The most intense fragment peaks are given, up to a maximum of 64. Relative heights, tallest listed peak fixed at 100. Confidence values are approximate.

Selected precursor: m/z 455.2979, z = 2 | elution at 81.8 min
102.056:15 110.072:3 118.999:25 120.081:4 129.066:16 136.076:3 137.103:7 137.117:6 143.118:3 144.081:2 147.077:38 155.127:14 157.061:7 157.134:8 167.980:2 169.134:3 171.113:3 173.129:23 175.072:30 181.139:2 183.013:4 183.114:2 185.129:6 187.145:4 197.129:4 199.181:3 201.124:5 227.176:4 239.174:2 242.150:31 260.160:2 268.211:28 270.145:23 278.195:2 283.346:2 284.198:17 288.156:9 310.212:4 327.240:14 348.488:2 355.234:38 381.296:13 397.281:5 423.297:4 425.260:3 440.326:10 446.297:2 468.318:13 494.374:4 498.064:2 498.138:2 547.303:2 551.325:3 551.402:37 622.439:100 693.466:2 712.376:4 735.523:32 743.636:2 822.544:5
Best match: SSIAGLLLK[Label:13C(6)15N(2)] (99%)
PTMs: a heavy SILAC label on K9 | Calculated monoisotopic mass: 908.5786 Da | Matched intensity: 76% | Cleavages seen: 6 of 8 | Source protein: Plectin (PLEC, Q15149) | Position in protein: 2833-2841 | Neutral mass: 908.581 Da | Residues the ladder does not order: G5-L6
Assigned peaks: int(AG) at 129.07 | y1-H2O+ at 137.12 | int(GL-CO) at 143.12 | a2+ at 147.08 | y1+ at 155.13 | b2-H2O+ at 157.06 | int(IA-CO) at 157.13 | int(GL) at 171.11 | int(SI-CO) at 173.13 | b2+ at 175.07 | int(SI-H2O) at 183.11 | int(IA) at 185.13 | int(LL-CO) at 199.18 | int(SI) at 201.12 | int(LL) at 227.18 | int(IAG) at 242.15 | a3+ at 260.16 | y2+ at 268.21 | b3-H2O+ at 270.15 | int(GLL) at 284.20 | b3+ at 288.16 | int(IAGL) at 355.23 | y3+ at 381.30 | int(GLLL) at 397.28 | y5+ at 551.40 | y6+ at 622.44 | y7+ at 735.52

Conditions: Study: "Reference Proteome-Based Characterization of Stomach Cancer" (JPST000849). The specimen is from Homo sapiens. The sample: strain: SNU-1; material: cells; health: stomach cancer; fraction: fraction 7. Protein cleavage by trypsin. Acquired on Q Exactive with HCD.